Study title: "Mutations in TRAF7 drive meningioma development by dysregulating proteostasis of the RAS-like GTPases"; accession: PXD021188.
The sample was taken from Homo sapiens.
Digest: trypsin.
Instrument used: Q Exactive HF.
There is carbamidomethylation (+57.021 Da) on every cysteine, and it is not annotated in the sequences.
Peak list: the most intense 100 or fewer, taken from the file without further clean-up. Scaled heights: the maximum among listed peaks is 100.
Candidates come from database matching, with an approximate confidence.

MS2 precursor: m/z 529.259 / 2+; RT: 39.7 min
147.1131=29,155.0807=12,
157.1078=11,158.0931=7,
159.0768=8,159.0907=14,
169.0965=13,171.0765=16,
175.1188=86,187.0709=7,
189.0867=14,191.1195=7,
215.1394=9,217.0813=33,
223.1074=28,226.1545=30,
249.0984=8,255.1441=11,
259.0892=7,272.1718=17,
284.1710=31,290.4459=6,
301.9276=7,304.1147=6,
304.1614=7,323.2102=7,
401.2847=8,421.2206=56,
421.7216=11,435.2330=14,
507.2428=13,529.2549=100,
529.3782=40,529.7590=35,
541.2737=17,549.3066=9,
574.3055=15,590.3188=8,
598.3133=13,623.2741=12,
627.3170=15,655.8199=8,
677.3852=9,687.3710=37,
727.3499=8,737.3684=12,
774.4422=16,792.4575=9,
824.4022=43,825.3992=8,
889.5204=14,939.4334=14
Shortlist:
1. TDSYRYPR (0.98)
Modifications: none
Bond coverage: 5 of 7
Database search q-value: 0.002
Species: Homo sapiens
Measured neutral mass: 1056.503 Da
Peaks accounted for: 175.1188 y1 | 272.1718 y2 | 435.2330 y3 | 421.2206 y6 2+ | 217.0813 b2 | 304.1147 b3 | 623.2741 b5 | 157.1078 y1-H2O | 158.0931 y1-NH3 | 255.1441 y2-NH3 | 574.3055 y4-NH3 | 737.3684 y5-NH3 | 824.4022 y6-NH3 | 939.4334 y7-NH3 | 189.0867 a2 | 529.2549 prec 2+ | 421.7216 y6 2+ isotope | 529.7590 prec 2+ isotope | 825.3992 y6-NH3 isotope